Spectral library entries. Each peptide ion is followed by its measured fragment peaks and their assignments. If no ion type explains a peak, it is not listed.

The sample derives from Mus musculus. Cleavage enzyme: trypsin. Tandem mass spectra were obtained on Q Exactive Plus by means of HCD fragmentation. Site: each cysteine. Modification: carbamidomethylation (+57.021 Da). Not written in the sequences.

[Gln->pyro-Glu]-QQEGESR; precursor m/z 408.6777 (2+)
60.045|16 "Imm-S"
84.045|91 "a1"
101.071|13 "Imm-Q"
102.056|36 "Imm-E"
158.092|7 "y1-NH3"
175.120|87 "y1"
212.103|38 "a2"
222.089|8 "b2-H2O"
223.072|13 "b2-NH3"
240.099|100 "b2"
262.152|99 "y2"
352.115|17 "b3-NH3"
391.194|9 "y3"
448.216|84 "y4"
559.251|17 "y5-H2O"
577.260|47 "y5"
705.320|8 "y6"
Posterior probability: 99%